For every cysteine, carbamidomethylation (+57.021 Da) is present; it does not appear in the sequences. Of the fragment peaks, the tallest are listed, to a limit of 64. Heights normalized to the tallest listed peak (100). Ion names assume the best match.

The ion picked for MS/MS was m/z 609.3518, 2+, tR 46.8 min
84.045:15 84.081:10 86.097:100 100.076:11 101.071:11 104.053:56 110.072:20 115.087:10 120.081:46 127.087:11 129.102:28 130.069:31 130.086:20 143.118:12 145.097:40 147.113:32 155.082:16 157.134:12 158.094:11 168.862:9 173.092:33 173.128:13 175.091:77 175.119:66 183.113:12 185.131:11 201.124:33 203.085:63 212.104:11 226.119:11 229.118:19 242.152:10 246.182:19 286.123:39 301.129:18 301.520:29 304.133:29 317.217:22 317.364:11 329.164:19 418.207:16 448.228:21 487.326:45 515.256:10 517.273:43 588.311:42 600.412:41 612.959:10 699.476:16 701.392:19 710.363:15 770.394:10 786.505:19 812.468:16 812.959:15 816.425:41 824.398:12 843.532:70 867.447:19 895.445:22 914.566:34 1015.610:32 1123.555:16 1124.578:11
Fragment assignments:
ion	m/z
y1	147.113
y2	246.182
y3	317.217
y5	487.326
y6	600.412
y7	699.476
y8	786.505
y9	843.532
y10	914.566
y11	1015.610
b2	203.085
b3	304.133
y1-H2O	129.102
y1-NH3	130.086
b3-H2O	286.123
b9-H2O	770.394
a2	175.091
AT-CO internal	145.097
AT-H2O internal	155.082
AT internal	173.092
imm K-NH3	84.081
imm L/I	86.097
imm M	104.053
Proposed peptides: {"MATAGSVIGLAVK": 0.99}
Chemical formula: C53H96N14O16S | Monoisotopic mass: 1216.6849 Da | Precursor error: +3.4 ppm | Share of listed intensity explained: 52% | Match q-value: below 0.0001 | Source protein: 3-phosphoshikimate 1-carboxyvinyltransferase (aroA, A0ABY6IEF2) | Protein positions: 414-426 | Organism: Streptomyces peucetius | Neutral mass: 1216.689 Da
Further peaks fit a co-eluting peptide: LDRPPMNALDIAVQDR (3+, m/z 608.65): y1 175.119, b2 229.118, y3 418.207, y4 517.273, y5 588.311, y6 701.392, b6 710.363, y7 816.425, b8 895.445, b10 1123.555

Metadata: The sample was obtained from Streptomyces peucetius subsp. caesius. Protein cleavage by trypsin. Precursors were fragmented using HCD; instrument: Q Exactive HF.